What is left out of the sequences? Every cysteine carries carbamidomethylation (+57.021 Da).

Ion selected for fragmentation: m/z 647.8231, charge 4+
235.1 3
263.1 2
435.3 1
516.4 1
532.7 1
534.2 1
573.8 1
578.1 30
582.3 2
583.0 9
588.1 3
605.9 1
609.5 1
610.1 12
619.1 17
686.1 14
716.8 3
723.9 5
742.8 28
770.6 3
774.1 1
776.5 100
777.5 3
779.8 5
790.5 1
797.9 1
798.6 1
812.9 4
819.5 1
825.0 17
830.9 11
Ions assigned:
m/z 235.1: a2
m/z 263.1: b2
m/z 588.1: y9++
m/z 686.1: y15+++
m/z 716.8: y11++
m/z 742.8: y17+++
m/z 776.5: y18+++
Possible sequences:
- VYTGLCNWYEKWDRLTLSQR	high
Chemical formula: C117H174N32O33S; Calculated mass: 2587.2642 Da; Precursor mass error: -0.3 ppm; Residues the ladder does not order: V1-Y2, G4-L5, C6-Y9, E10-K11, W12-R20

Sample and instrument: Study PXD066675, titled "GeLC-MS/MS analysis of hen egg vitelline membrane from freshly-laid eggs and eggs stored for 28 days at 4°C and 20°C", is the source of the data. organism=Gallus gallus. For digestion, trypsin was used. The measurements were made on LTQ Orbitrap Velos. Fragment m/z values are accurate only to about 0.5.